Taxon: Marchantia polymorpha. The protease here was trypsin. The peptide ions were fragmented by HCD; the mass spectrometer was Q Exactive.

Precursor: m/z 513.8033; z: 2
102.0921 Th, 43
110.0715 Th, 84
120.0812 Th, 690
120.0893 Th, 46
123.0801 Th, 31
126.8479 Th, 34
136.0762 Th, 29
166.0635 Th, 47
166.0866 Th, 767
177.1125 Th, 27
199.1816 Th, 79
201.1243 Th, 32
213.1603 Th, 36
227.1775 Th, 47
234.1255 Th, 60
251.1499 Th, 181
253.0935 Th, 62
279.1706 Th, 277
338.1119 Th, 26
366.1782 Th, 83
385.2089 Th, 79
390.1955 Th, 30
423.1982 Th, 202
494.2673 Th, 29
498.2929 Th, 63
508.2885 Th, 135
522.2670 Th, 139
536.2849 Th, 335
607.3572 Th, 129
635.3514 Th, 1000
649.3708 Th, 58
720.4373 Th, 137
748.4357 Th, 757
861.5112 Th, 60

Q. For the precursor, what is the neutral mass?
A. Computed: 1025.592 Da. Method: (m/z − 1.00728) × 2.

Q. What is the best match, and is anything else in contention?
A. IHDGIVIIF
Certainty: 0.99
Lower-ranked matches: none found

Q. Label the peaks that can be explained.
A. b6+ 635.3514, y1+ 166.0866, b7+ 748.4357, imm. F 120.0812, b5+ 536.2849, y2+ 279.1706, b4+ 423.1982, b2+ 251.1499, a7+ 720.4373, a5+ 508.2885, a6+ 607.3572, imm. H 110.0715, b3+ 366.1782, int. II-CO 199.1816, int. DGIV 385.2089, int. HD 253.0935, b8+ 861.5112, int. II 227.1775, int. IV 213.1603

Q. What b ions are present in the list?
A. b2, b3, b4, b5, b6, b7 and b8.

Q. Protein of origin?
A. V-type proton ATPase subunit (AXG93_1762s1020, A0A176WB61), residues 343 to 351.

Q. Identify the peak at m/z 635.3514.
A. The identity of the m/z 635.3514 peak is b6+: the first 6 residues (IHDGIV), charge 1+.